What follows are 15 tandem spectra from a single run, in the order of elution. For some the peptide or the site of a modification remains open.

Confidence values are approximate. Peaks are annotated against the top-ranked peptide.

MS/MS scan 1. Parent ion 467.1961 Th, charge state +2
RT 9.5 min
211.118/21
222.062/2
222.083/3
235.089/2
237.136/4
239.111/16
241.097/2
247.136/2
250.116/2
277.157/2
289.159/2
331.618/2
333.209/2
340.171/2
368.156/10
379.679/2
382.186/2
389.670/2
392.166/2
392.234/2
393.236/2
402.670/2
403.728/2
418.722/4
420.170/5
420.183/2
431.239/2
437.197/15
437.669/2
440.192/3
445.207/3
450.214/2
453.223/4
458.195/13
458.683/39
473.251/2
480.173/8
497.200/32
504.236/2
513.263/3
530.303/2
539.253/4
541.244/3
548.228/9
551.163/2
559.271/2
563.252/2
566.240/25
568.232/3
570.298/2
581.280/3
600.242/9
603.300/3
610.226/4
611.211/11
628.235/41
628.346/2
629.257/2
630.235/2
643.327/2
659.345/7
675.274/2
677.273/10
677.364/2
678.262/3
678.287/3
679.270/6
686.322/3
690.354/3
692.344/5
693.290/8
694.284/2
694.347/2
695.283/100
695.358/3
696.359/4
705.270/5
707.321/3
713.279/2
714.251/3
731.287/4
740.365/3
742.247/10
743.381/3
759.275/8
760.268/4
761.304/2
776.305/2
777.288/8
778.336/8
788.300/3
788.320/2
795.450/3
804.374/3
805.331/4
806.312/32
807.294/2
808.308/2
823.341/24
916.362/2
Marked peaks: none
ID: none found
Precursor neutral mass: 932.378 Da

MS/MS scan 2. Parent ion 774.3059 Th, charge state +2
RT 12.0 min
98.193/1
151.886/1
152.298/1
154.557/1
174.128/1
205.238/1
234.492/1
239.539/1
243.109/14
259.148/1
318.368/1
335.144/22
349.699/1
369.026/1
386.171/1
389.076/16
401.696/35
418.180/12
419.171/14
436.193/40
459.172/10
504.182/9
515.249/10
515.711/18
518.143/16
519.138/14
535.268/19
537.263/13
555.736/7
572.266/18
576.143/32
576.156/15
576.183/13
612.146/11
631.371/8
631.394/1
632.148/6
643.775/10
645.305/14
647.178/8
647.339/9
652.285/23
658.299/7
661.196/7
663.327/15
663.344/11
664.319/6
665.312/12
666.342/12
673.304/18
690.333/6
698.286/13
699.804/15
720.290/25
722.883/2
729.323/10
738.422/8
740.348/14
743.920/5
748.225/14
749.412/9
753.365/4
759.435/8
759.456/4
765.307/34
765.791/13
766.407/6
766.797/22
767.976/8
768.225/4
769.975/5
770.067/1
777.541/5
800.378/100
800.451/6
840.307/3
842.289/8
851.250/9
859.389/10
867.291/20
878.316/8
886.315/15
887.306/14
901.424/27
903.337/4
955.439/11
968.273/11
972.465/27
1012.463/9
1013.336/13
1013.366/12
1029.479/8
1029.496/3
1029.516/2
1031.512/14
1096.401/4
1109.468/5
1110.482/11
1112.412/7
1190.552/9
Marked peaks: none
ID: none found
Precursor neutral mass: 1546.597 Da

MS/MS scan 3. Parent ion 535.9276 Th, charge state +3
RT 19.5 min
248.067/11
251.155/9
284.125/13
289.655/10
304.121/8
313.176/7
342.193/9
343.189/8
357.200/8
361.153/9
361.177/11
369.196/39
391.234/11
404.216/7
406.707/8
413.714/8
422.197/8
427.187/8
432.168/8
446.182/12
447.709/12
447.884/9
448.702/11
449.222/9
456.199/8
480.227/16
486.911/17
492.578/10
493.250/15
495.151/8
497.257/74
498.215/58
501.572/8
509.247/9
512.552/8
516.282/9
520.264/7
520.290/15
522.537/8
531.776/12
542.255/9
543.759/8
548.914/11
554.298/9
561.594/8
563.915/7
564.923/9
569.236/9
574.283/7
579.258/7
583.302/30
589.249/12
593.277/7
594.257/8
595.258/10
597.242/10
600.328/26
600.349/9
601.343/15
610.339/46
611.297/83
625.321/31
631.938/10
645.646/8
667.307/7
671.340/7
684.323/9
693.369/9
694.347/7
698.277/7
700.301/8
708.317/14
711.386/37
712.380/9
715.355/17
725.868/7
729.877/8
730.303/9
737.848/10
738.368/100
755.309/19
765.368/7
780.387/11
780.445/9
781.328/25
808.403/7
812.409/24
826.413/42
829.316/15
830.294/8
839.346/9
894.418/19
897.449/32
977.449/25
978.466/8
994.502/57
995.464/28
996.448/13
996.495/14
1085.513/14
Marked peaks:
mz,ion
251.155,b2
284.125,internal-PAD
361.153,internal-SC(cam)L
369.196,y3
413.714,y7^2+
447.709,b8^2+
449.222,y8^2+
480.227,y4-NH3
497.257,y4
498.215,b4
554.298,y10^2+
583.302,a5
593.277,b5-H2O
610.339,y5
611.297,b5
693.369,y6-H2O
711.386,y6
737.848,y13-NH3^2+
808.403,y7-H2O
826.413,y7
894.418,b8
897.449,y8
977.449,b9-H2O
994.502,y9
995.464,b9
ID: LHSC(cam)LPADTLQGHR selected as M+1, long shot, 25%; alternatively anything else, likely, 75%
Precursor neutral mass: 1604.761 Da (M+1 peak)

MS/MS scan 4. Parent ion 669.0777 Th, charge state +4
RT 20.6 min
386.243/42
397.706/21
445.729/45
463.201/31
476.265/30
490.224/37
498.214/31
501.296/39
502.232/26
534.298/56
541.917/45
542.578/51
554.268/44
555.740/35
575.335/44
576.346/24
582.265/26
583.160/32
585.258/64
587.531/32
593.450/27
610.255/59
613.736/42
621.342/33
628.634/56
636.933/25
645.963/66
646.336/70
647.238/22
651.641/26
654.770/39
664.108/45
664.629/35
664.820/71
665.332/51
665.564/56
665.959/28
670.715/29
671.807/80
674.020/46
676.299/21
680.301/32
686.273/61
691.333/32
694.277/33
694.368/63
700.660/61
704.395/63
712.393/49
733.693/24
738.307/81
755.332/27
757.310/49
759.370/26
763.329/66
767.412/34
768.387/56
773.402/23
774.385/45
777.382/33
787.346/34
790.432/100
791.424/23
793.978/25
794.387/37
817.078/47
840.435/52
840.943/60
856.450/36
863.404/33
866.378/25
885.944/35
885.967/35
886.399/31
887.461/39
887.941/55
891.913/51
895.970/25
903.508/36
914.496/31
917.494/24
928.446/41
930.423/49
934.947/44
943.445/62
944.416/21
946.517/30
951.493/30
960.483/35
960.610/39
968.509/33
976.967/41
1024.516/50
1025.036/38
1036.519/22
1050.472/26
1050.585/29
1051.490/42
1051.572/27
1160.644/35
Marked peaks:
mz,ion
463.201,b12^3+
476.265,y4
541.917,b14^3+
575.335,y5
582.265,a6
610.255,b6
628.634,b16^3+
664.820,precursor-NH3^4+
712.393,y12^2+
738.307,b7
767.412,y13-H2O^2+
773.402,y7-NH3
774.385,y20^3+
790.432,y7
817.078,y21^3+
840.435,y14^2+
840.943,y14^2+ isotope
866.378,b8
895.970,y15-NH3^2+
903.508,y8
968.509,y16^2+
976.967,b17-H2O^2+
1050.585,y9
ID: SHQGAEQQQQQHHVFISQVVTEK, near certain, 99%
Cleavages seen: 13 of 22
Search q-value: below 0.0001
Taxon: Homo sapiens
Precursor neutral mass: 2672.282 Da
Cleavage: one end was not made by the enzyme

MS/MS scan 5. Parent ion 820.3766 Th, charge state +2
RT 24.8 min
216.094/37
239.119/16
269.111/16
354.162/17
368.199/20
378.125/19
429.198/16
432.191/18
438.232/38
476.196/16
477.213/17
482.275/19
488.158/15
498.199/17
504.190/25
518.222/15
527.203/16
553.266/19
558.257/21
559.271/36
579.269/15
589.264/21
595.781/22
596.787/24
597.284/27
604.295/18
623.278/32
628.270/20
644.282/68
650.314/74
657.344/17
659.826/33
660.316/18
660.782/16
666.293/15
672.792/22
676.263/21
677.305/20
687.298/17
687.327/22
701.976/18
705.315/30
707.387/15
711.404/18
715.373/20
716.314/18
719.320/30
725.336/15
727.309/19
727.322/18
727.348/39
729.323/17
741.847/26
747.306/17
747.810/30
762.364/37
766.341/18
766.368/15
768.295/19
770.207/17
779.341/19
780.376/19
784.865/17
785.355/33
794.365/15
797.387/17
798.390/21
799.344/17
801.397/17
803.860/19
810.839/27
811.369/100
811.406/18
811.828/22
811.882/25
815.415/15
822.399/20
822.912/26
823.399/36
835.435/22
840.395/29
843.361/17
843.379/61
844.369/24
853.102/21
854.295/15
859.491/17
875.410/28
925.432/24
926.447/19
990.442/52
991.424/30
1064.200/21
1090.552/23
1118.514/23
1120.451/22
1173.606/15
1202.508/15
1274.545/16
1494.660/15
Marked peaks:
mz,ion
432.191,b5-H2O
438.232,y4
553.266,y5
595.781,y11^2+
628.270,b13-H2O^2+
644.282,b7
650.314,y6
784.865,y15^2+
797.387,y7
811.369,precursor-H2O^2+
843.379,b9
925.432,y8
990.442,b10
1202.508,b12
ID: ASYGAHGAQFPDAYGK, near certain, 99%
Cleavages seen: 8 of 15
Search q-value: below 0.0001
Taxon: Homo sapiens
Precursor neutral mass: 1638.739 Da
Cleavage: one end was not made by the enzyme

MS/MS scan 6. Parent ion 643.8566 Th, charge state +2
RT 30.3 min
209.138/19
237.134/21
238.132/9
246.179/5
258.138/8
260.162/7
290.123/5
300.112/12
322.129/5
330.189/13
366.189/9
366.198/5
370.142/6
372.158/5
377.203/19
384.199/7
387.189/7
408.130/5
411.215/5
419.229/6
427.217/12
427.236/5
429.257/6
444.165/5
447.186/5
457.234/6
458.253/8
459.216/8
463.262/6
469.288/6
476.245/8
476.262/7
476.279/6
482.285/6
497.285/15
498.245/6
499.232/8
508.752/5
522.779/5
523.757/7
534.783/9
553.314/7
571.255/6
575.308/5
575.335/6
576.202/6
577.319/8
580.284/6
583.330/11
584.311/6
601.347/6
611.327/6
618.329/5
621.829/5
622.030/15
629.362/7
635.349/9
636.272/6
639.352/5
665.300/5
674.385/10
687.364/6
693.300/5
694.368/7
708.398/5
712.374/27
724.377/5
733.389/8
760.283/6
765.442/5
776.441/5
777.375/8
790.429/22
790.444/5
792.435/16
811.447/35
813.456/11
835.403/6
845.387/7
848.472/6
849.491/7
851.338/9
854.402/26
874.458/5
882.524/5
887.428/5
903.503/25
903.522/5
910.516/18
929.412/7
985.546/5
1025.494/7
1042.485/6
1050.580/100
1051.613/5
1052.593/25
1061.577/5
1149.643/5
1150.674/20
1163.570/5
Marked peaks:
mz,ion
209.138,a2
237.134,b2
366.189,b3-H2O
377.203,y3
384.199,b3
458.253,y4-H2O
469.288,a4
476.279,y4
497.285,b4
575.335,y5
584.311,b5
635.349,precursor-NH3^2+
694.368,b6-H2O
712.374,b6
790.429,y7
811.447,b7
903.522,y8
910.516,b8
1050.580,y9
1149.643,y10
ID: HVFISQVVTEK, near certain, 99%
Cleavages seen: 8 of 10
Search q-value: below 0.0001
Taxon: Homo sapiens
Precursor neutral mass: 1285.699 Da
Cleavage: one end was not made by the enzyme

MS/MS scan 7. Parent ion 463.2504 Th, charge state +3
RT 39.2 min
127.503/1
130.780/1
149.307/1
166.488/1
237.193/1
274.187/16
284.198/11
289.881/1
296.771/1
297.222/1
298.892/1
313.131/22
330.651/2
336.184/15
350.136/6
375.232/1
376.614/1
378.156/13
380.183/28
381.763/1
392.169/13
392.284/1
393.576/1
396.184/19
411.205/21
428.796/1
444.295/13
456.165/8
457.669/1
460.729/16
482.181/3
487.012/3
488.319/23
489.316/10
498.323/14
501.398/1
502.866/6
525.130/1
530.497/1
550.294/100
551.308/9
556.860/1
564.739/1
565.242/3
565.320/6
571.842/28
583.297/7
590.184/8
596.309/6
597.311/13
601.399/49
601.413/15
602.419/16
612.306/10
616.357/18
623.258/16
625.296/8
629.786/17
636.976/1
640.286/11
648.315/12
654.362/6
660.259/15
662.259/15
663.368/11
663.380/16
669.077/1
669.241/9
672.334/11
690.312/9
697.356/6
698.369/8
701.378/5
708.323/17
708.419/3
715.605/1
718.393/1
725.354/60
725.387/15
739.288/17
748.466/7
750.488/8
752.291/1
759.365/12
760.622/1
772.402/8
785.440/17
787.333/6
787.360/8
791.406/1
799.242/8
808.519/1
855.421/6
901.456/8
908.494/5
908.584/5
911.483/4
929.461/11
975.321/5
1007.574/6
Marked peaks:
mz,ion
274.187,y2
375.232,y3
488.319,y4
601.399,y5
623.258,b5-NH3
640.286,b5
748.466,y6
787.360,b6
908.494,y7
1007.574,y8
ID: KHDVC(cam)FLITVR, very likely, 85%; alternatively anything else, long shot, 15%
Cleavages seen: 7 of 10
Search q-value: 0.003
Taxon: Homo sapiens
Precursor neutral mass: 1386.729 Da

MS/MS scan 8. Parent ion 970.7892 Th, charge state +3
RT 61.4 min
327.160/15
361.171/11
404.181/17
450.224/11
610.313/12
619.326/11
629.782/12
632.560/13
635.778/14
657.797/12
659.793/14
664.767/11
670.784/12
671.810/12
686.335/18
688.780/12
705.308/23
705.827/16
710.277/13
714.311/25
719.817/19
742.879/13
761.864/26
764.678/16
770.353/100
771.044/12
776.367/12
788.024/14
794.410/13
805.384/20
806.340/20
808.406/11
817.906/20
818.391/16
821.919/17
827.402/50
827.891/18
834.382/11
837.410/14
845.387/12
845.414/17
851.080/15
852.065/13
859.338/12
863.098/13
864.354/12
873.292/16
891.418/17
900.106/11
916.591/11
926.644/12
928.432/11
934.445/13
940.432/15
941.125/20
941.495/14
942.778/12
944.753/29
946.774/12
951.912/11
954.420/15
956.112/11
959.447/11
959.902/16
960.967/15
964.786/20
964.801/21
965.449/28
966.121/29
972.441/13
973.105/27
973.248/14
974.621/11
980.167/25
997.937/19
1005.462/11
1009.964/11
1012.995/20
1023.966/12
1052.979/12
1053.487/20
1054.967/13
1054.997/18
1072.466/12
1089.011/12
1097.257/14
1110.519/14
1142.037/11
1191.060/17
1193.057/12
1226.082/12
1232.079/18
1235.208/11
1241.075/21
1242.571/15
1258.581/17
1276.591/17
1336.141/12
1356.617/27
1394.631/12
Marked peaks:
mz,ion
327.160,b4
619.326,y6
629.782,y12^2+
686.335,y13^2+
705.308,b14-NH3^2+
742.879,y14^2+
770.353,b15^2+
805.384,y8
817.906,b16-H2O^2+
818.391,b16-NH3^2+
821.919,y16^2+
964.786,precursor-H2O^3+
1053.487,b20^2+
1089.011,b21^2+
1258.581,y12
1356.617,y26^2+
ID: TPGAVNAC(cam)HLSC(cam)SALLQDN(-nh3)IADAVAC(cam)AK, long shot, 15%; alternatively TPGAVNAC(cam)HLSC(cam)SALLQ(-nh3)DNIADAVAC(cam)AK, long shot, 10%; alternatively anything else, likely, 75%
These differ only in where the modification sits.
Precursor neutral mass: 2909.346 Da

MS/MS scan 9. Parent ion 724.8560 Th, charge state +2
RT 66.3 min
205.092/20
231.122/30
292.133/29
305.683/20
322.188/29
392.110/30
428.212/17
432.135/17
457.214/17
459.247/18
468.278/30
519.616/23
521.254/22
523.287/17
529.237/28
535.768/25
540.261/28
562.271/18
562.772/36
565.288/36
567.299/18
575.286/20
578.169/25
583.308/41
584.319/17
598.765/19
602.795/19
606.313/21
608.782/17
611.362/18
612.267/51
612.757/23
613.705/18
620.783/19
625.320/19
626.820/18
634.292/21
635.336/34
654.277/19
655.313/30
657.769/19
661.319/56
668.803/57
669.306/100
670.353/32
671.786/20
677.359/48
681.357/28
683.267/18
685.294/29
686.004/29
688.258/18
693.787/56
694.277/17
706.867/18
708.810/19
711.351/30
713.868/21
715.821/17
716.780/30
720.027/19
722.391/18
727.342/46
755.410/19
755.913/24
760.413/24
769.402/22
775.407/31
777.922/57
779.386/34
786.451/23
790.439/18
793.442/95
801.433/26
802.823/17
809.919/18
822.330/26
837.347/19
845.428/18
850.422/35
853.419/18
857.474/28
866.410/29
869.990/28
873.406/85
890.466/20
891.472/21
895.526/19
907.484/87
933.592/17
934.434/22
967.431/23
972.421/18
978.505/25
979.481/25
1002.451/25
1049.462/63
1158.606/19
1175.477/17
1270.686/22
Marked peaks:
mz,ion
292.133,y2
565.288,b6-H2O
583.308,b6
793.442,b8
866.410,y7
890.466,b9-NH3
891.472,b9-NH3 isotope
907.484,b9
1270.686,b12
ID: LPADVSPINYSLC(cam), toss-up, 55%; alternatively anything else, toss-up, 45%
Precursor neutral mass: 1447.697 Da

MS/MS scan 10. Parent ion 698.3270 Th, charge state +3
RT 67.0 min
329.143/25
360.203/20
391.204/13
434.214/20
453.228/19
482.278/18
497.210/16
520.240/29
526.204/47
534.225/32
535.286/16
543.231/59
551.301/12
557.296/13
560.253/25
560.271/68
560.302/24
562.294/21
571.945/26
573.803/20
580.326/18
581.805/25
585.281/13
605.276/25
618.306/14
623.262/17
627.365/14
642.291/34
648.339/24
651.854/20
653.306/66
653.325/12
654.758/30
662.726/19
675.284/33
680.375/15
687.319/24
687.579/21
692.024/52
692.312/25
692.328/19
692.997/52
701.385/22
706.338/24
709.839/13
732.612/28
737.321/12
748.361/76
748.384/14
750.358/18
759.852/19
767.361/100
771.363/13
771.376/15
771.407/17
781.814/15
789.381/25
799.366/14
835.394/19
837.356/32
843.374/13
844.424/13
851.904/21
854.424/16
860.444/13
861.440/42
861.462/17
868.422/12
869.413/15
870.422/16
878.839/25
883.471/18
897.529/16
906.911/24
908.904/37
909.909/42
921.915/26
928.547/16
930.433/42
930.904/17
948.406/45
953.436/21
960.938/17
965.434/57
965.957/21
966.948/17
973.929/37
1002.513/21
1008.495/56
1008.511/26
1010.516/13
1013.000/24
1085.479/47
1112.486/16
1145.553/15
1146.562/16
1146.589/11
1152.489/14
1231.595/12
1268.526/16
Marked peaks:
mz,ion
329.143,y6-H2O^2+
391.204,b3
526.204,internal-HC(cam)ID
534.225,y9-H2O^2+
543.231,y9^2+
560.271,y5
653.306,b10^2+
675.284,y6
692.328,precursor-H2O^3+
709.839,b11^2+
748.361,b6
767.361,b12^2+
771.363,y7-NH3
843.374,y14-NH3^2+
844.424,b7-NH3
851.904,y14^2+
861.440,b7
908.904,y15^2+
921.915,b15-NH3^2+
930.433,b15^2+
948.406,y8
965.434,b16-NH3^2+
973.929,b16^2+
1008.511,b8
1085.479,y9
1145.553,b9
1146.562,b9 isotope
ID: (+26)-HLNEIDLFHC(cam)IDPNDSK, likely, 75%; alternatively anything else, long shot, 25%
Precursor neutral mass: 2091.959 Da

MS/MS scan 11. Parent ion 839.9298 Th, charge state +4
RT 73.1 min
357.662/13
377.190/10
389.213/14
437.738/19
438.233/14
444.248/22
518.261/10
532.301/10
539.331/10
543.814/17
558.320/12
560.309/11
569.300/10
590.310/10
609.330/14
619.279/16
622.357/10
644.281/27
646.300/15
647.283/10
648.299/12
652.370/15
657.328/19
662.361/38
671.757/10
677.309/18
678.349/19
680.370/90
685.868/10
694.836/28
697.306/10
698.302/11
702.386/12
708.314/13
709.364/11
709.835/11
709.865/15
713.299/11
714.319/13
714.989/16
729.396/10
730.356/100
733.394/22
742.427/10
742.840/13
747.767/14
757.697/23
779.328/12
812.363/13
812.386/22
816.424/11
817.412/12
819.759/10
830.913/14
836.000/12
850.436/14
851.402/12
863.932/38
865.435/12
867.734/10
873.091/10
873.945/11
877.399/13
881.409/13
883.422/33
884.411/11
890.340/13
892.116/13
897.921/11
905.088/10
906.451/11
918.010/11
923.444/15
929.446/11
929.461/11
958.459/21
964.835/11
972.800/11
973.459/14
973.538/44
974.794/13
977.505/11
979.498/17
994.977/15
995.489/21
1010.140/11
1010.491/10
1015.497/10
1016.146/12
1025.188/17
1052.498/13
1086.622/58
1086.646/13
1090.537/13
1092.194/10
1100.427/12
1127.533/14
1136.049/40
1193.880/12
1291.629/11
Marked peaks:
mz,ion
389.213,b8^2+
437.738,b9^2+
543.814,b11^2+
609.330,b6
652.370,a7
662.361,b7-H2O
680.370,b7
694.836,y11^2+
730.356,y6
757.697,y21^3+
863.932,y15^2+
973.538,b10
1086.622,b11
1127.533,y21-NH3^2+
1136.049,y21^2+
1291.629,y10
ID: AVTLHSAPPVLPADSSSPAVAPDLFWGTYRPH, very likely, 90%
Cleavages seen: 10 of 31
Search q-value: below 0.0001
Taxon: Homo sapiens
Precursor neutral mass: 3355.690 Da
Cleavage: one end was not made by the enzyme

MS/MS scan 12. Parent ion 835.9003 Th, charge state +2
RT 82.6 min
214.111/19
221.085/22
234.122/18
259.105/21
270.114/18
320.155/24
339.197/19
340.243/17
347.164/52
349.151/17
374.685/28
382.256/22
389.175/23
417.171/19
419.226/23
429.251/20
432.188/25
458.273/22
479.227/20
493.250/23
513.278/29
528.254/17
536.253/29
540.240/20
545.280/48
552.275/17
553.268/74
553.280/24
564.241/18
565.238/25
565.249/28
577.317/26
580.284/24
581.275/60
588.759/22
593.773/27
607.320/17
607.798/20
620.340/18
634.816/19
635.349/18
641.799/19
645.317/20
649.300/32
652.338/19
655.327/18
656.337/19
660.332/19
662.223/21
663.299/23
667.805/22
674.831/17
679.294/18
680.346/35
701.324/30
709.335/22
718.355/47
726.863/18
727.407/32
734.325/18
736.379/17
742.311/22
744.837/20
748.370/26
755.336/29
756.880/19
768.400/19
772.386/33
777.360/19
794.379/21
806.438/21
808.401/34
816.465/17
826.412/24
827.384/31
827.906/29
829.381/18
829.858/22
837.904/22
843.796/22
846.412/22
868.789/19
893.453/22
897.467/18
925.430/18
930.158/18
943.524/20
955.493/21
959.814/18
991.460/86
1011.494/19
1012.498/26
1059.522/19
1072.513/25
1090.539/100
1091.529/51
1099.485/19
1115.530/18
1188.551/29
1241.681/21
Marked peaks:
mz,ion
320.155,b3
417.171,b4-NH3
564.241,b5-NH3
581.275,b5
649.300,y5
652.338,a6
667.805,y11-NH3^2+
680.346,b6
709.335,b12-NH3^2+
744.837,b13-NH3^2+
748.370,y6
777.360,b7-NH3
794.379,b7
827.384,precursor-NH3^2+
991.460,y8
1072.513,y9-H2O
1090.539,y9
ID: GYVNFVNEVFHQAF, toss-up, 50%; alternatively anything else, toss-up, 50%
Precursor neutral mass: 1669.786 Da

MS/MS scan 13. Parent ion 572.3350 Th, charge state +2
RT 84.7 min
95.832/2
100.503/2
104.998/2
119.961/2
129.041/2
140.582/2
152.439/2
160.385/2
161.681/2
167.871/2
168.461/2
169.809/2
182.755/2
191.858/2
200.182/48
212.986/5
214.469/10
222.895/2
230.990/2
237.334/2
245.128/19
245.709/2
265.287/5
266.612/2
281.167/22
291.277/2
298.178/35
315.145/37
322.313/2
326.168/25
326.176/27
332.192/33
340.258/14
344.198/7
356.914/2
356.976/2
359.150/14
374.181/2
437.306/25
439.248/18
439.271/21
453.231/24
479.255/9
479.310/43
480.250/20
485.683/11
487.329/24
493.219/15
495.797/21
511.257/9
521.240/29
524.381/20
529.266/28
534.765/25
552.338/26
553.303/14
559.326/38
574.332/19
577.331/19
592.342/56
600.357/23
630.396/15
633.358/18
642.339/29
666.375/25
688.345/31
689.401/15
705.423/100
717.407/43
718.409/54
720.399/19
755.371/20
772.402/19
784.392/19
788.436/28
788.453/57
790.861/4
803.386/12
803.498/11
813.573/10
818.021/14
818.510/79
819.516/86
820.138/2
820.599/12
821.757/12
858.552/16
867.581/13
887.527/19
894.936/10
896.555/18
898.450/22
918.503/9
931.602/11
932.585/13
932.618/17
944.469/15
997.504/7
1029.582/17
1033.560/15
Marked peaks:
mz,ion
298.178,a3
326.168,b3
332.192,y3
340.258,internal-IIL
439.248,b4
479.255,y4
487.329,internal-ILIF
552.338,b5
592.342,y5
705.423,y6
818.510,y7
931.602,y8
ID: (+26)-DAIILIFANK, toss-up, 60%; alternatively (+26)-DALLLIFANK, long shot, 25%
Leucine and isoleucine cannot be told apart here.
Precursor neutral mass: 1142.655 Da

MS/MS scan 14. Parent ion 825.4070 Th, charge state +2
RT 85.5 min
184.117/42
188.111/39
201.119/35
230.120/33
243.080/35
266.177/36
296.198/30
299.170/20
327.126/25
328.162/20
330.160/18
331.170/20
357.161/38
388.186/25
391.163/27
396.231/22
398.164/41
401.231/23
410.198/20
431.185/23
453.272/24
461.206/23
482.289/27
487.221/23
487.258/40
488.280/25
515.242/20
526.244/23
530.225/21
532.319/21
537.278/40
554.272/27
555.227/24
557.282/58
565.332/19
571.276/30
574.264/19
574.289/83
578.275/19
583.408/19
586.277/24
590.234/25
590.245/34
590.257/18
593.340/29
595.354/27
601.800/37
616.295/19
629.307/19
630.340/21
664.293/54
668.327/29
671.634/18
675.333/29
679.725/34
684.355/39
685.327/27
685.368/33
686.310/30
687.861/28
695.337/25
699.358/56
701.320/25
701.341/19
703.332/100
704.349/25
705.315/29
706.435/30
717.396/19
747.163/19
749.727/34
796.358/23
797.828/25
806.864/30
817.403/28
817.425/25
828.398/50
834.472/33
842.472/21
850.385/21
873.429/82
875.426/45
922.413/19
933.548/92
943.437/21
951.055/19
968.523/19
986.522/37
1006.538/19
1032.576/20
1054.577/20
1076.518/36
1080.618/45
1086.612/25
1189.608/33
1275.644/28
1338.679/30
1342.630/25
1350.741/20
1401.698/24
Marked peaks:
mz,ion
330.160,b3
461.206,b4
574.289,b5
664.293,y6
675.333,a6
685.327,b6-H2O
703.332,b6
873.429,b8
968.523,b9-H2O
986.522,b9
1076.518,y10
1189.608,y11
1401.698,b13
ID: SLEMLELGLSEAQVM, near certain, 99%
Cleavages seen: 7 of 14
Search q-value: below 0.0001
Taxon: Homo sapiens
Precursor neutral mass: 1648.799 Da
Cleavage: one end was not made by the enzyme

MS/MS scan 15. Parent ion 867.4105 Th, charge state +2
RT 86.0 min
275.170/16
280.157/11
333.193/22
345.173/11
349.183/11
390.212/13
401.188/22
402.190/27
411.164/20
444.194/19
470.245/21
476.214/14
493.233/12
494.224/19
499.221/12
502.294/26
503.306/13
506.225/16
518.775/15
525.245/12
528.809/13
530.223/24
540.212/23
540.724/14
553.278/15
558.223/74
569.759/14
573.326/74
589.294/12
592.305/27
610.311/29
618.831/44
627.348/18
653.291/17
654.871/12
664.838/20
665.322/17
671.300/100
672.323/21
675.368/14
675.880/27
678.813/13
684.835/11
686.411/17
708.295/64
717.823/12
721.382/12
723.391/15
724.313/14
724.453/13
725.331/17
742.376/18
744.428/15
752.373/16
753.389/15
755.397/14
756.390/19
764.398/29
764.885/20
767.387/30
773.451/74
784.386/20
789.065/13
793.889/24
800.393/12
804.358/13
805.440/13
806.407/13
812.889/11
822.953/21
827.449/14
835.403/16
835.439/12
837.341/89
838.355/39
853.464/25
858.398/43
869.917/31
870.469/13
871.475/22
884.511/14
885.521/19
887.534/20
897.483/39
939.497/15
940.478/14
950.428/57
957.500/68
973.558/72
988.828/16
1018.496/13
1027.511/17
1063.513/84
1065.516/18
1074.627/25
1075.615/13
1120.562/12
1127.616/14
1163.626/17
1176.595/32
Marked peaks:
mz,ion
333.193,y2
411.164,b4-H2O
494.224,b5-CH4SO
530.223,a5
540.212,b5-H2O
558.223,b5
653.291,b6-H2O
671.300,b6
708.295,y5
752.373,y12^2+
784.386,b7
837.341,y6
858.398,precursor-H2O^2+
897.483,b8
950.428,y7
1063.513,y8
1176.595,y9
ID: (+26)-M(ox)GPTELLIEMEDWK, toss-up, 55%; alternatively anything else, toss-up, 45%
Precursor neutral mass: 1732.806 Da

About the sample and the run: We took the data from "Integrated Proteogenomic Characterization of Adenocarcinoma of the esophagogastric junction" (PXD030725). The sample derives from Homo sapiens. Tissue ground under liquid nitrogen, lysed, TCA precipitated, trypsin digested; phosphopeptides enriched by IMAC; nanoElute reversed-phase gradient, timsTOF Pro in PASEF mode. Recorded for this sample: material: esophagogastric junction tissue. Enzymatic digestion was performed using trypsin.